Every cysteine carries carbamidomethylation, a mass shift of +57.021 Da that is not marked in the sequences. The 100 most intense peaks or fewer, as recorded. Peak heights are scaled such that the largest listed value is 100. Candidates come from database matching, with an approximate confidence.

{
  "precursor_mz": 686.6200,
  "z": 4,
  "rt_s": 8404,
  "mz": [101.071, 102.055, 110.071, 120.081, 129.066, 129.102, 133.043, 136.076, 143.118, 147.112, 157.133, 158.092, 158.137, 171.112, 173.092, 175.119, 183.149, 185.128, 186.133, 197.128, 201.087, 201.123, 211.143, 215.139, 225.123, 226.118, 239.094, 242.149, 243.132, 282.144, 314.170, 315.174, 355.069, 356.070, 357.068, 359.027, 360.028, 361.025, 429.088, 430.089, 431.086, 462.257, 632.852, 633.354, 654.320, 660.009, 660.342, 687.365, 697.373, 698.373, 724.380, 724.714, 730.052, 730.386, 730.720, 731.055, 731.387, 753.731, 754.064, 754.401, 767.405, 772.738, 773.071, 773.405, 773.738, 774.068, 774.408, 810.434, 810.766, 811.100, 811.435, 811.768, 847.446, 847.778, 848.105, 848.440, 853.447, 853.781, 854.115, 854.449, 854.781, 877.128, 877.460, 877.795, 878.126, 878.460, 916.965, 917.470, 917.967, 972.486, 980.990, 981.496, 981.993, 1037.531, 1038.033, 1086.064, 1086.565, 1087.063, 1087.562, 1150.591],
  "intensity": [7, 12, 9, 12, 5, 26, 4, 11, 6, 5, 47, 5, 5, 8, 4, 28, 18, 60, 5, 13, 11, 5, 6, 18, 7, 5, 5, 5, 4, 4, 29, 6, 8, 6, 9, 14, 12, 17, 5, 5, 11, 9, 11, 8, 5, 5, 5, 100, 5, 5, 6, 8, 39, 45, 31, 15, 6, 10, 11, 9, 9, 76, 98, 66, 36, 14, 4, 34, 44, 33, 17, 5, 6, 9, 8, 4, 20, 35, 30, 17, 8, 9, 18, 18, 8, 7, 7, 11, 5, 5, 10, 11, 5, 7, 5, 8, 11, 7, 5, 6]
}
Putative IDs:
  LAEIGAPIQGNREELVERLQSYTR as its M+1 isotope [fairly confident]
Modifications: none
Intensity explained: 76%
Bonds covered: 13 of 23
Order not shown by the fragments: P7-I8, Q9-E13, L15-E17, Q20-T23
Identified fragments: 175.119 -> y1, 654.320 -> y5, 767.405 -> y6, 462.257 -> y7^2+, 632.852 -> y10^2+, 697.373 -> y11^2+, 660.009 -> y16^3+, 730.052 -> y18^3+, 753.731 -> y19^3+, 772.738 -> y20^3+, 810.434 -> y21^3+, 853.447 -> y22^3+, 877.128 -> y23^3+, 185.128 -> b2, 314.170 -> b3, 158.092 -> y1-NH3, 916.965 -> y15-NH3^2+, 980.990 -> y16-NH3^2+, 1037.531 -> y17-NH3^2+, 1086.064 -> y18-NH3^2+, 157.133 -> a2, 129.066 -> internal-GA, 143.118 -> internal-IG-CO, 171.112 -> internal-IG, 173.092 -> internal-AE-CO, 183.149 -> internal-PI-CO, 201.087 -> internal-AE, 211.143 -> internal-PI, 215.139 -> internal-EI-CO, 225.123 -> internal-EI-H2O, 226.118 -> internal-GAP, 242.149 -> internal-IQ, 243.132 -> internal-EI, 101.071 -> immonium Q, 102.055 -> immonium E, 136.076 -> immonium Y, 158.137 -> a2 M+1, 186.133 -> b2 M+1, 315.174 -> b3 M+1, 633.354 -> y10^2+ M+1, 660.342 -> y16^3+ M+1, 730.386 -> y18^3+ M+1, 730.720 -> y18^3+ M+2, 731.055 -> y18^3+ M+3, 754.064 -> y19^3+ M+1, 754.401 -> y19^3+ M+2, 773.071 -> y20^3+ M+1, 773.405 -> y20^3+ M+2, 773.738 -> y20^3+ M+3, 810.766 -> y21^3+ M+1, 811.100 -> y21^3+ M+2, 811.435 -> y21^3+ M+3, 853.781 -> y22^3+ M+1, 854.115 -> y22^3+ M+2, 854.449 -> y22^3+ M+3, 877.460 -> y23^3+ M+1, 877.795 -> y23^3+ M+2, 878.126 -> y23^3+ M+3, 917.470 -> y15-NH3^2+ M+1, 917.967 -> y15-NH3^2+ M+2, 981.496 -> y16-NH3^2+ M+1, 981.993 -> y16-NH3^2+ M+2, 1038.033 -> y17-NH3^2+ M+1, 1086.565 -> y18-NH3^2+ M+1, 1087.063 -> y18-NH3^2+ M+2, 1087.562 -> y18-NH3^2+ M+3

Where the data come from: Sampled organism(s): Homo sapiens. Experimental condition: material: peripheral blood mononuclear cells; treatment: inflammatory stimulation plus dexamethasone; extract: nuclear proteins; method: Q Exactive LC-MS/MS. The proteins had been digested by trypsin. The method of fragmentation was HCD.